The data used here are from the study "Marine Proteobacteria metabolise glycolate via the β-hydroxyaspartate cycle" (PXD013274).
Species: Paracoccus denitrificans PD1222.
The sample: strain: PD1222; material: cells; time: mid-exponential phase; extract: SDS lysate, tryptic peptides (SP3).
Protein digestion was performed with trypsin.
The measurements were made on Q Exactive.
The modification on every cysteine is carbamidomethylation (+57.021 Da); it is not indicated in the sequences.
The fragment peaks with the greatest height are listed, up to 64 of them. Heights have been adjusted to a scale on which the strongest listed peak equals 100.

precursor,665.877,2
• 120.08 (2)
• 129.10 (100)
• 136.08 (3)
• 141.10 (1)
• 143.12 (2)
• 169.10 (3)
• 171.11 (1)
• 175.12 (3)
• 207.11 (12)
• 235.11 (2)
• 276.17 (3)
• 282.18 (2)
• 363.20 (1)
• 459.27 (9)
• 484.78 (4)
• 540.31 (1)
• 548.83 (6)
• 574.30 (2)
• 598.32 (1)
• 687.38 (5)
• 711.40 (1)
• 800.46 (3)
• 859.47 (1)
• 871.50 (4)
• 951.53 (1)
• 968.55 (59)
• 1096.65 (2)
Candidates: {"SFKPAILDNGLR": "high"}
Share of listed intensity explained: 55%
Neutral mass: 1329.739 Da
Identified fragments: {"y9": 968.55, "a2": 207.11, "y4": 459.27, "y10++": 548.83, "y6": 687.38, "y9++": 484.78, "y8": 871.50, "y1": 175.12, "int FK": 276.17, "y7": 800.46, "int PA": 169.10, "y5": 574.30, "b2": 235.11, "int GL-CO": 143.12, "int PAI": 282.18, "imm F": 120.08, "y10": 1096.65, "y9-NH3": 951.53, "int GL": 171.11, "y10-NH3++": 540.31, "int PA-CO": 141.10, "b3": 363.20}